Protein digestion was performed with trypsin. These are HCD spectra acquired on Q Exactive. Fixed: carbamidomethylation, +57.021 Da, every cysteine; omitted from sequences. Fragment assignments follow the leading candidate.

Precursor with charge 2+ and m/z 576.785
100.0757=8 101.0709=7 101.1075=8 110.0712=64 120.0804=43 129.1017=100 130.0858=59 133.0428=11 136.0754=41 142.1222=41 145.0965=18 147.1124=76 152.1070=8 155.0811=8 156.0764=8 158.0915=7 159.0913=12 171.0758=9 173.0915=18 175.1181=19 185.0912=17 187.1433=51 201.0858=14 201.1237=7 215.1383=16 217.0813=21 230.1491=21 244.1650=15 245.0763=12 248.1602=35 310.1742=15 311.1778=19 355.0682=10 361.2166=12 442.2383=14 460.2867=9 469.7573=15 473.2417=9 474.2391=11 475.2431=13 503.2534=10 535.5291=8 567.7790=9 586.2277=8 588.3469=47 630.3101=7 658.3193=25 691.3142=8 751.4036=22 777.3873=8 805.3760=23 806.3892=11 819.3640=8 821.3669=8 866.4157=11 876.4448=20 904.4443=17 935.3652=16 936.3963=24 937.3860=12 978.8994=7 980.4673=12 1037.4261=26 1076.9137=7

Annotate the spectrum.
175.1181 is y1+ | 361.2166 is y3+ | 460.2867 is y4+ | 588.3469 is y6+ | 751.4036 is y7+ | 980.4673 is y9+ | 173.0915 is b2+ | 158.0915 is y1-NH3+ | 155.0811 is b2-H2O+ | 145.0965 is a2+ | 567.7790 is parent-H2O++ | 136.0754 is imm. Y

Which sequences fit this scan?
ATNDYGAVVSR
Estimated confidence: 99%

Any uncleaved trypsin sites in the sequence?
No missed sites.

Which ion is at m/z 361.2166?
The m/z 361.2166 peak is y3+, meaning the last 3 residues (VSR), charge 1+.